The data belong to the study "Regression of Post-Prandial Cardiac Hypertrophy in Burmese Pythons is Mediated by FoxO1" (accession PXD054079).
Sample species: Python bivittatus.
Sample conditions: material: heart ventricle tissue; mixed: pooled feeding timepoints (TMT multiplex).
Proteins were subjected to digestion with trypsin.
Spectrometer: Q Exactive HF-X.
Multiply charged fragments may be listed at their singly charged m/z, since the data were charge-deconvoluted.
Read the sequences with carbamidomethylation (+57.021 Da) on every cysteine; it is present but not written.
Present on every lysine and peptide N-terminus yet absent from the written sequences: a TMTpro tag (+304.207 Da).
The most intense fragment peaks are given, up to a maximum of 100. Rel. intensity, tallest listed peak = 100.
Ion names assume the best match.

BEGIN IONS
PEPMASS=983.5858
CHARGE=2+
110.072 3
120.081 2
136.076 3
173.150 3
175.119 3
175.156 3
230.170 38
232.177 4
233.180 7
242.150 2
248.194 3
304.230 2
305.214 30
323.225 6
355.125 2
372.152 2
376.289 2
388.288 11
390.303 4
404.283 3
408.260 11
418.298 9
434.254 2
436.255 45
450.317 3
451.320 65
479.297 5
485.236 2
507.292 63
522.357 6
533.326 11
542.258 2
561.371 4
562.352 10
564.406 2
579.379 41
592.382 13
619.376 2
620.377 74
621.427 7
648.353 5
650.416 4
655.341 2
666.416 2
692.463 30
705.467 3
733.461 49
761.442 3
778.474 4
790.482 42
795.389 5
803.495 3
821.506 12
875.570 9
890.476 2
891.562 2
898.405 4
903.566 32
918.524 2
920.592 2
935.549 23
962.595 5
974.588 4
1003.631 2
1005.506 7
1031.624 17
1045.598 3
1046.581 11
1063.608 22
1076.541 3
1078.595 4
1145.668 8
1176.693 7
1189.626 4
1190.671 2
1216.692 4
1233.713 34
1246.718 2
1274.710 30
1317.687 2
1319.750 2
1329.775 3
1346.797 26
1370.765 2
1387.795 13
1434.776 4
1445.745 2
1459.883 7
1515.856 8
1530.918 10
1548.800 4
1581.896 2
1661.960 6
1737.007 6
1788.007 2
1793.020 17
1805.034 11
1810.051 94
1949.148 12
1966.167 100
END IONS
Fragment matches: 451.320 y1+ +K; 579.379 y2+ +Q; 692.463 y3+ +I; 821.506 y4+ +E; 935.549 y5+ +N; 1063.608 y6+ +Q; 1176.693 y7+ +I; 1233.713 y8+ +G; 1346.797 y9+ +L; 1459.883 y10+ +I; 1530.918 y11+ +A; 436.255 b1+ +M; 507.292 b2+ +A; 620.377 b3+ +I; 733.461 b4+ +L; 790.482 b5+ +G; 903.566 b6+ +I; 1031.624 b7+ +Q; 1145.668 b8+ +N; 1274.710 b9+ +E; 1387.795 b10+ +I; 1515.856 b11+ +Q; 561.371 y2-H2O+; 562.352 y2-NH3+; 803.495 y4-H2O+; 918.524 y5-NH3+; 1045.598 y6-H2O+; 1046.581 y6-NH3+; 1216.692 y8-NH3+; 1329.775 y9-NH3+; 1370.765 b10-NH3+; 408.260 a1+; 479.297 a2+; 592.382 a3+; 705.467 a4+; 875.570 a6+; 1003.631 a7+; 1246.718 a9+; 974.588 p-H2O++; 1966.167 p+; 242.150 internal IQ; 372.152 internal QNE; 485.236 internal IQNE; 305.214 tag ion
Candidates, best first:
1. MAILGIQNEIQK [very strong]
Modifications: only the fixed ones
Monoisotopic mass: 1965.1578 Da
Precursor error: -0.4 ppm
Explained intensity: 71%
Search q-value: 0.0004
Protein: Alpha-actinin-3 (LOC103058086, A0A9F2WJ77)
Position in protein: 574-585
Measured neutral mass: 1965.157 Da
Order not fixed by the main ion series: none